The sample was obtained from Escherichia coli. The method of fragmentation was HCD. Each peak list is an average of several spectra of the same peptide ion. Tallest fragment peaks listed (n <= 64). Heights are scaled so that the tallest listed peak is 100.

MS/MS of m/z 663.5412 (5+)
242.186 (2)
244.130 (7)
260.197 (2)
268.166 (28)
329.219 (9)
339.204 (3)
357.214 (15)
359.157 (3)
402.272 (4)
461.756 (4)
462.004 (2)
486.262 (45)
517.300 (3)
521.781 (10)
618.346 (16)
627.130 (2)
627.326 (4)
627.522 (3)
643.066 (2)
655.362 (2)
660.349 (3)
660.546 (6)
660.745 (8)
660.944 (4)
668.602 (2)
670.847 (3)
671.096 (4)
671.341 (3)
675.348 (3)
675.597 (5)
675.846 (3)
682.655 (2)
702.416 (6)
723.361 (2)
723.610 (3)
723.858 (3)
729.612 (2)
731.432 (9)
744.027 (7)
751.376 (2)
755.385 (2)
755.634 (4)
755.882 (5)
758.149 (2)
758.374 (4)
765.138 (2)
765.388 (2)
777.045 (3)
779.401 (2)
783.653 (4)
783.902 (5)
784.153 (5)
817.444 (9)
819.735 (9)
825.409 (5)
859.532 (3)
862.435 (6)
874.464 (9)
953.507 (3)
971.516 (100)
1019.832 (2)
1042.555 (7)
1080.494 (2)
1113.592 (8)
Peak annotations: 260.197 -> y2, 702.416 -> y8, 817.444 -> y9, 874.464 -> y10, 971.516 -> y11, 486.262 -> y11^2, 1042.555 -> y12, 521.781 -> y12^2, 1113.592 -> y13, 242.186 -> y2-H2O, 357.214 -> y4-NH3, 953.507 -> y11-H2O, 655.362 -> y15-H2O^2, 244.130 -> internal TAA
Ranking: {"LSPEM(+15.99)VSAC(+57.02)TLAGDPITARLTAAPGN(+0.98)GASIGGLK": "possible"}